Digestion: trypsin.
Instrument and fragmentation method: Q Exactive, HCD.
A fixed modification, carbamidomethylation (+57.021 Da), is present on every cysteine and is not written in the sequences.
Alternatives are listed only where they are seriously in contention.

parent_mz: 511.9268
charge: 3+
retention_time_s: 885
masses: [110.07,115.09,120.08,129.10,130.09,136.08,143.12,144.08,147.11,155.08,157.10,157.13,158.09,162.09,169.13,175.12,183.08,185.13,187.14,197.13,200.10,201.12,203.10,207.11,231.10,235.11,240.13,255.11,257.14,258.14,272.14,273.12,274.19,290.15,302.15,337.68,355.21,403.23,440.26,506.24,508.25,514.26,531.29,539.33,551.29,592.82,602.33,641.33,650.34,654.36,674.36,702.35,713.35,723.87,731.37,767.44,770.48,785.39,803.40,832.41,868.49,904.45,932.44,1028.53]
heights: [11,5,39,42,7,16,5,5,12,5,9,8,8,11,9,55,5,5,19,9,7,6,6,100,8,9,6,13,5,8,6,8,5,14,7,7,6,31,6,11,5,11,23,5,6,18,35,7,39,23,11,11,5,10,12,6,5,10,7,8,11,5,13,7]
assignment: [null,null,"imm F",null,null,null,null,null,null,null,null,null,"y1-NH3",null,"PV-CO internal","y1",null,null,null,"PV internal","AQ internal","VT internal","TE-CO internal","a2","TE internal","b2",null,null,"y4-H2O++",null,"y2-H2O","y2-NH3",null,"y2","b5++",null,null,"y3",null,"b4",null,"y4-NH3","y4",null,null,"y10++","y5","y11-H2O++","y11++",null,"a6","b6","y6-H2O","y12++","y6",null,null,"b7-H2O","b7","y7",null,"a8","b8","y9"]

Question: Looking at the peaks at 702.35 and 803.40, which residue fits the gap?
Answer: Observed 101.05, residue mass 101.05, matched to threonine (T).

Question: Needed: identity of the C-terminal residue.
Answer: Residue: arginine (R).

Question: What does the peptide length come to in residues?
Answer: Peptide length = 13 residues.

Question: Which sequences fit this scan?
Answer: SFDRPVTEAQLDR, 99%